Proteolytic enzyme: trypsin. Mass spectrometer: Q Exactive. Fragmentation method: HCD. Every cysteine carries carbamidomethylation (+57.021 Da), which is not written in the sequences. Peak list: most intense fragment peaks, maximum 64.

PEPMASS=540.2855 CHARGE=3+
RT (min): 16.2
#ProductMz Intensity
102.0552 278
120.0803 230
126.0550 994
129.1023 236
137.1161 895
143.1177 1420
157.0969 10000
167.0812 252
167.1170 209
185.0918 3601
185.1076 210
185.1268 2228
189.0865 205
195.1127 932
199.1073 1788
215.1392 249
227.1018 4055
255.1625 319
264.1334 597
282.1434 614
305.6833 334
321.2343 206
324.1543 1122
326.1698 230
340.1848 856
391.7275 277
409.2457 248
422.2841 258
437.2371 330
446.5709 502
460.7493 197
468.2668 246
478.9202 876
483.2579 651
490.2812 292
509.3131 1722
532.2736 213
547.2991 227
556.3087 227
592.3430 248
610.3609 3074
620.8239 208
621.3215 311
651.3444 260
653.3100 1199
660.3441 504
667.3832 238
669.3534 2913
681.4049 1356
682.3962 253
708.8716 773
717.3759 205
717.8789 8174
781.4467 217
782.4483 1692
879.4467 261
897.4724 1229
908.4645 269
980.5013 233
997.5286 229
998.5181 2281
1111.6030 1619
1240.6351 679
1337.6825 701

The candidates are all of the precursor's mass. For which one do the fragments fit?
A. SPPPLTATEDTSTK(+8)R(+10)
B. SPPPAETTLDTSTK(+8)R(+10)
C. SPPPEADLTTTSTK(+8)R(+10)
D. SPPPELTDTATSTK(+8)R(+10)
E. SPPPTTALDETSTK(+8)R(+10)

D fits best. b and y ion matches: 14 for A, 14 for B, 16 for C, 22 for D and 14 for E.

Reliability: almost certain, 99%
Assignments: E immonium (102.06) | a2+ (157.10) | b2-H2O+ (167.08) | y1-H2O+ (167.12) | b2+ (185.09) | y1+ (185.13) | int(TS) (189.09) | int(PP) (195.11) | int(PE-CO) (199.11) | int(LT) (215.14) | int(PE) (227.10) | y4++ (255.16) | b3-H2O+ (264.13) | b3+ (282.14) | y5++ (305.68) | y2+ (321.23) | int(PPE) (324.15) | int(PEL) (340.18) | y7++ (391.73) | y3+ (422.28) | int(PPEL) (437.24) | y12+++ (446.57) | y13+++ (478.92) | y4+ (509.31) | y10-H2O++ (547.30) | y10++ (556.31) | y5-H2O+ (592.34) | y5+ (610.36) | y11++ (620.82) | b6+ (621.32) | int(PPELTD) (653.31) | y12-H2O++ (660.34) | y12++ (669.35) | y6+ (681.40) | y13++ (717.88) | y7+ (782.45) | y8+ (897.47) | y9-H2O+ (980.50) | y9+ (998.52) | y10+ (1111.60) | y11+ (1240.64) | y12+ (1337.68)